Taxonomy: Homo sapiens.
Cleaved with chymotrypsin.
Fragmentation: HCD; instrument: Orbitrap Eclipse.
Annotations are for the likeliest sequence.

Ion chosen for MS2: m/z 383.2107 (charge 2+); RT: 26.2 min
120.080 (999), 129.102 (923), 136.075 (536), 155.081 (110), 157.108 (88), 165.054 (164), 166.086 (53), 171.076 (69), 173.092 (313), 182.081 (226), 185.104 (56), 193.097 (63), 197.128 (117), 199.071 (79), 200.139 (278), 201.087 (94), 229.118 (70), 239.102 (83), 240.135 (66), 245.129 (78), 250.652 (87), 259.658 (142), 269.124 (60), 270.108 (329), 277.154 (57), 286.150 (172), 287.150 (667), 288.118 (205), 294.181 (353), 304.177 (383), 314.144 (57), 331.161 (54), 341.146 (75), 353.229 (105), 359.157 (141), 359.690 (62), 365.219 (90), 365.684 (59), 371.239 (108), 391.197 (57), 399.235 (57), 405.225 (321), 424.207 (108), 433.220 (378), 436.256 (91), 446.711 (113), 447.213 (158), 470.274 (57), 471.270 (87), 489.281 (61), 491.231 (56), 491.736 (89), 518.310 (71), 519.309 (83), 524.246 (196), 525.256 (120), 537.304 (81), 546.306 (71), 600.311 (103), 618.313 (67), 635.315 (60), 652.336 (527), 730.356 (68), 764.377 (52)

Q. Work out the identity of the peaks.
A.
y(1): 166.086
y(2): 294.181
y(3): 365.219
y(4): 436.256
y(5): 537.304
y(6): 652.336
b(2): 229.118
y(2)-NH3: 277.154
int DTA-H2O: 270.108
int DTA: 288.118
int DTAA: 359.157
Imm-F: 120.080

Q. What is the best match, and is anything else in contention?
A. IDTAAKF - 0.99

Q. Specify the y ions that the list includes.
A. y1, y2, y3, y4, y5 and y6.